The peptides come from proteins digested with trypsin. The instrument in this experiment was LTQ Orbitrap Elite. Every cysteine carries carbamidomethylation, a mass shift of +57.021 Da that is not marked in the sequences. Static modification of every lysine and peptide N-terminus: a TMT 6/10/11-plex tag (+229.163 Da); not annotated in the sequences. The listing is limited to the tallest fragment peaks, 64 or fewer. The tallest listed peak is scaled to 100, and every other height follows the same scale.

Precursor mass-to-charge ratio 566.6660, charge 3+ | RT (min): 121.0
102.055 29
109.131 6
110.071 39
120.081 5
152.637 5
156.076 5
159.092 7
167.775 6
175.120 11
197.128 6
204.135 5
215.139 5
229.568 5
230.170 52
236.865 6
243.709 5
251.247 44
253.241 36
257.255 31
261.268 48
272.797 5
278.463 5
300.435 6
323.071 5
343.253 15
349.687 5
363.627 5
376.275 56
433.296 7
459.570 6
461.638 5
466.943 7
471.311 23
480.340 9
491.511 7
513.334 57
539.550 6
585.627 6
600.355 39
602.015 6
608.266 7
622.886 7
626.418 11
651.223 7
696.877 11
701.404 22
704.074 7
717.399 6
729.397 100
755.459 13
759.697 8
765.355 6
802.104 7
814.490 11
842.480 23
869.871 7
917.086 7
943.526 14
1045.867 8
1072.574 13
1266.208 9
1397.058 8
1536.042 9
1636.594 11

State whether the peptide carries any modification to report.
None to report.

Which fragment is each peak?
376.28 y1, 513.33 y2, 626.42 y3, 755.46 y4, 343.25 b1, 471.31 b2, 600.36 b3, 729.40 b4, 842.48 b5, 943.53 b6, 1072.57 b7, 701.40 a4, 814.49 a5, 197.13 internal LT-18, 215.14 internal LT, 102.06 imm. E, 110.07 imm. H, 230.17 cleaved tag

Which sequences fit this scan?
LQEELTELHK - almost certain

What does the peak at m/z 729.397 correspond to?
The signal at m/z 729.397 is annotated b4: the first 4 residues (LQEE), charge 1+.

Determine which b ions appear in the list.
b1, b2, b3, b4, b5, b6 and b7.